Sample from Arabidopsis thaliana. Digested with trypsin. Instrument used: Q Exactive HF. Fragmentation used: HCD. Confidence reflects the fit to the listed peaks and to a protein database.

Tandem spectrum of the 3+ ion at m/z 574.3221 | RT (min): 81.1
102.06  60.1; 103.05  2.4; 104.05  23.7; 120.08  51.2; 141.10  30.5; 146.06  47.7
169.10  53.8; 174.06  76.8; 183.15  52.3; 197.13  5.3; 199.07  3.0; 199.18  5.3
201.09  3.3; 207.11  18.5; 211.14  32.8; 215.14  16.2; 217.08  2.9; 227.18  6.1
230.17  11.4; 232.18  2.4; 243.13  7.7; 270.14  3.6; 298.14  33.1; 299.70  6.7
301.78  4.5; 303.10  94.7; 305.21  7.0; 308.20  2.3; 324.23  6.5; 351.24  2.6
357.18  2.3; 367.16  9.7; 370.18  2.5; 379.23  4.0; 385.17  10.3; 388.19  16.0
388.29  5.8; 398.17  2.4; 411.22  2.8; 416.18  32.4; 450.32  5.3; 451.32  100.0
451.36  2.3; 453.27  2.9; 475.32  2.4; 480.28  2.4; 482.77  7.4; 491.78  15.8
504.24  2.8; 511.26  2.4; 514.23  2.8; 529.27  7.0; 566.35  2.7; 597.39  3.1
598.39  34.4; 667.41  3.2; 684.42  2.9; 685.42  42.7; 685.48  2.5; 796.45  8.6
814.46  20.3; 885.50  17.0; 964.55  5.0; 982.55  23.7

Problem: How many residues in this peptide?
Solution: Peptide length = 12 residues.

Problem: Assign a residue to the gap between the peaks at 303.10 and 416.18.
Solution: With a residue mass of 113.08, leucine or isoleucine (L/I) matches the gap of 113.08.

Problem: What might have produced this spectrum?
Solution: [+42.0106]-MEILPIPAESFK[+304.2071], almost certain, 99%

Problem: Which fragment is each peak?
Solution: y1 451.32; b2 303.10; b1 174.06; Imm-E 102.06; internal-PA 169.10; internal-LP-CO 183.15; Imm-F 120.08; a1 146.06; y3 685.42; y2 598.39; internal-PAE 298.14; internal-LP 211.14; b3 416.18; internal-PA-CO 141.10; y6 982.55; Imm-M 104.05; y4 814.46; y5 885.50; internal-EI-CO 215.14; a3 388.19; y6^2 491.78; internal-PAES 385.17; y4-H2O 796.45; internal-EI 243.13; y6-H2O^2 482.77; b4 529.27; intact tag 305.21; y2^2 299.70; internal-ILP 324.23; internal-IL 227.18; internal-IL-CO 199.18; internal-PIPA 379.23; internal-AE 201.09; y3-H2O 667.41; internal-ES-H2O 199.07; internal-ES 217.08; internal-EILP 453.27; internal-IPAE 411.22; b3-H2O 398.17; b4-H2O 511.26; internal-PIP 308.20

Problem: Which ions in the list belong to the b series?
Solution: b1, b2, b3 and b4.

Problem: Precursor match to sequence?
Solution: The error is +0.2 ppm, given a calculated m/z of 574.3220.